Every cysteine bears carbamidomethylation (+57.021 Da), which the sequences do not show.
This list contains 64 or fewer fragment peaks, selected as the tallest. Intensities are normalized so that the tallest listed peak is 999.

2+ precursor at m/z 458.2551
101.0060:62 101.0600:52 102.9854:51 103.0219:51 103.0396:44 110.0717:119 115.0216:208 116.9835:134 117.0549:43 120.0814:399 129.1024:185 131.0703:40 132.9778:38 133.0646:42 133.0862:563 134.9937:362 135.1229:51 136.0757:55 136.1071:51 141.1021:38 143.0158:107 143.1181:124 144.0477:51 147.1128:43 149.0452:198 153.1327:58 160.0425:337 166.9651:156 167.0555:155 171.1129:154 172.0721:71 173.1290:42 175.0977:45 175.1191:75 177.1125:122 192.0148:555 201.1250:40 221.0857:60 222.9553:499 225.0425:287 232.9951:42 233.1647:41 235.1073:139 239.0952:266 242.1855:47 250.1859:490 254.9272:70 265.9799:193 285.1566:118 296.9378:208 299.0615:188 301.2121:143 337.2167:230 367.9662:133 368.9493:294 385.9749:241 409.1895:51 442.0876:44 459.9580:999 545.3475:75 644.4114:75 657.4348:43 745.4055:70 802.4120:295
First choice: LGNFFSPK[+6.0201] (prob. 0.99)
Formula: C38[13C]6H64N10O11
Bond coverage: 6 of 7
Order not shown by the fragments: none
Interpreted peaks:
* 250.1859 = y2
* 120.0814 = Imm-F
* 802.4120 = y7
* 337.2167 = y3
* 171.1129 = b2
* 143.1181 = a2
* 285.1566 = b3
* 745.4055 = y6
* 153.1327 = y1
* 135.1229 = y1-H2O
* 136.1071 = y1-NH3

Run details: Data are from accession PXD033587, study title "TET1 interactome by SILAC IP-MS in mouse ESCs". Sample species: Mus musculus. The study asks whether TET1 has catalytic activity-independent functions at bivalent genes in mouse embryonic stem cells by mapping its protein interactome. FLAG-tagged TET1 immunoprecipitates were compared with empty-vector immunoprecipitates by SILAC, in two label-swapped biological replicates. The sample: material: embryonic stem cells; silac mix: Tet1 FLAG IP (light) vs empty vector IP (heavy). Enzyme used for proteolysis: trypsin. The fragmentation method was HCD, and the measurements were made on LTQ Orbitrap Velos.